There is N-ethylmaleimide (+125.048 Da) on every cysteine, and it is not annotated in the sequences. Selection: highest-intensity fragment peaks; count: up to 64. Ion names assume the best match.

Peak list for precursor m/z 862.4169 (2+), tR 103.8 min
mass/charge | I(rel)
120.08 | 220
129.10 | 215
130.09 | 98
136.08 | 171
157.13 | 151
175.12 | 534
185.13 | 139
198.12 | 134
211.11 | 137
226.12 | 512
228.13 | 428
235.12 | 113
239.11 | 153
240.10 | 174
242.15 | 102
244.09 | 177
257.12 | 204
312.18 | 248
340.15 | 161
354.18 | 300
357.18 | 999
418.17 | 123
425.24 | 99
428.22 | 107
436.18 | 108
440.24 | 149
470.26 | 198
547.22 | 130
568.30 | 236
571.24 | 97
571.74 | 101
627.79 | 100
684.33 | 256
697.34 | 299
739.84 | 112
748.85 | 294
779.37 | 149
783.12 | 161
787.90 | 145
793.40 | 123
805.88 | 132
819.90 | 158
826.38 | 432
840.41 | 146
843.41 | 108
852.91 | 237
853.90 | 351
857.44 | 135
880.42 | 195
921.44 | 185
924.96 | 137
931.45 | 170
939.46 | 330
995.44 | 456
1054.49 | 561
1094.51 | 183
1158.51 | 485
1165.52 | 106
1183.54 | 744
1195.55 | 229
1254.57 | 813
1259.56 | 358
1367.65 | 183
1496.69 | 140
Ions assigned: b_3 (357.18); y_10 (1254.57); y_9 (1183.54); y_8 (1054.49); y_1 (175.12); y_6 (826.38); b_2 (228.13); parent-NH3 2+ (853.90); y_7 (939.46); y_5 (697.34); y_12 2+ (748.85); y_11 2+ (684.33); y_2 (312.18); y_4 (568.30); internal QQ (257.12); b_4 (470.26); y_11 (1367.65); internal NE (244.09); b_3-NH3 (340.15); internal LA-CO (157.13); y_3 (440.24); y_12 (1496.69); internal LA (185.13); b_2-NH3 (211.11); y_13 2+ (805.88); y_12-H2O 2+ (739.84); internal NELA (428.22); y_9-H2O (1165.52); y_10 2+ (627.79)
Likeliest peptide: LNELAEDIEEQQHR
Probability: 0.99
Formula: C71H114N22O28 | Monoisotopic mass: 1722.8173 Da | Precursor error: +1.1 ppm | Intensity explained: 57% | Cleavages seen: 13 of 13 | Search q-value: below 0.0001 | Neutral mass: 1722.819 Da

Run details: Source species: Drosophila melanogaster. The study asks how the E3 ubiquitin ligase Hakai contributes to the m6A mRNA methyltransferase complex in Drosophila S2R+ cells. Proteome analyses compared Hakai-depleted cells with lacZ dsRNA control cells using SILAC forward and reverse label swaps, and label-free proteomes were acquired for control knockdowns. Conditions of this sample: strain: S2R+; material: cells; genotype: control knockdown (lacZ dsRNA). Protease: trypsin. Fragmentation: HCD; instrument: Q Exactive Plus.